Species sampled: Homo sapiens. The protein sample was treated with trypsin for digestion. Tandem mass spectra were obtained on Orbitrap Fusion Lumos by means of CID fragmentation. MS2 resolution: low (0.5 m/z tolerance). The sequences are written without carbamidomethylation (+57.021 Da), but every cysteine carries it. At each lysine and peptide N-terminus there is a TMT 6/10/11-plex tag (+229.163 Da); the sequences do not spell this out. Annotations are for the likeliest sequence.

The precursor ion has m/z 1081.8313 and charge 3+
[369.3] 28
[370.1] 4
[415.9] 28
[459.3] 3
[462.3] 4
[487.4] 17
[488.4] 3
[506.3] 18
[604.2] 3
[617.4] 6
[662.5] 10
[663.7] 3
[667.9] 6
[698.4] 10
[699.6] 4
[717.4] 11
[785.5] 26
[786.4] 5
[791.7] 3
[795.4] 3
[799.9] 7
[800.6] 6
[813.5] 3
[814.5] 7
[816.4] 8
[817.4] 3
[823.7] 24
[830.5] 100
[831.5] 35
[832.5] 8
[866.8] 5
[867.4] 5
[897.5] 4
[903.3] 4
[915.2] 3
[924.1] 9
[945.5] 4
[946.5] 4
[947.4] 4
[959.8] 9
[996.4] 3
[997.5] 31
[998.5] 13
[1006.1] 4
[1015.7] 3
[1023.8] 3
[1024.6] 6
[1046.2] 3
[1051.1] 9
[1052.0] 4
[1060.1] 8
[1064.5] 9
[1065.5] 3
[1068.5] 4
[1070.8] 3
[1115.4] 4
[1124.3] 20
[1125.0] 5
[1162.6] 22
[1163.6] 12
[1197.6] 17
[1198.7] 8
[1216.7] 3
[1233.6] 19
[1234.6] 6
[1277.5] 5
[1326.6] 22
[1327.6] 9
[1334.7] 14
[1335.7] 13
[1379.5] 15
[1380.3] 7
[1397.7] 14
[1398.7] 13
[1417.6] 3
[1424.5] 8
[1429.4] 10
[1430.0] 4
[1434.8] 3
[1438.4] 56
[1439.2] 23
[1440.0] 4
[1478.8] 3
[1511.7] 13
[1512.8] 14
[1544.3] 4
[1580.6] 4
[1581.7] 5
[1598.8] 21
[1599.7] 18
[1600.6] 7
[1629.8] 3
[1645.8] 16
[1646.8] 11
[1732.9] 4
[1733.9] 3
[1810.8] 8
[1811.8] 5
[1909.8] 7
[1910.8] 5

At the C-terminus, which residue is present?
R, that is, arginine.

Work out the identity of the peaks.
369.3 y3 +PPR
506.3 y4 +H
662.5 y6 +GV
830.5 y8 +PA
415.9 y8++
945.5 y9 +D
1162.6 y11 +GC
1233.6 y12 +A
617.4 y12++
1334.7 y13 +T
667.9 y13++
717.4 y14++ +V
1645.8 y16 +PD
823.7 y16++
1732.9 y17 +S
924.1 y18++ +N
959.8 y19++ +A
1124.3 y22++ +AEE
1379.5 y27++
487.4 b3 +AGE
698.4 b5 +PN
785.5 b6 +S
997.5 b8 +PD
1068.5 b9 +A
1197.6 b10 +E
1326.6 b11 +E
1397.7 b12 +A
1511.7 b13 +N
1598.8 b14 +S
1810.8 b16 +PD
1909.8 b17 +V
1006.1 b18++ +T
1438.4 b27++
813.5 y8-NH3
1581.7 b14-NH3
946.5 b17-H2O++
1429.4 b27-H2O++
459.3 a3
370.1 y3 isotope
663.7 y6 isotope
699.6 b5 isotope
786.4 b6 isotope
831.5 y8 isotope
998.5 b8 isotope
1163.6 y11 isotope
1198.7 b10 isotope
1234.6 y12 isotope
1327.6 b11 isotope
1335.7 y13 isotope
1398.7 b12 isotope
1512.8 b13 isotope
1599.7 b14 isotope
1646.8 y16 isotope
1733.9 y17 isotope
1811.8 b16 isotope
1910.8 b17 isotope

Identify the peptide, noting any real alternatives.
1. AGEPNSPDAEEANSPDVTAGCDPAGVHPPR [almost certain]

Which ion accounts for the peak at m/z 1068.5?
Peak at m/z 1068.5, assigned b9: the first 9 residues (AGEPNSPDA), charge 1+.

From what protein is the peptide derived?
RNA cytosine C(5)-methyltransferase NSUN2 (NSUN2, Q08J23), residues 738 to 767.

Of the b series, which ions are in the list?
b3, b5, b6, b8, b9, b10, b11, b12, b13, b14, b16, b17, b18 and b27.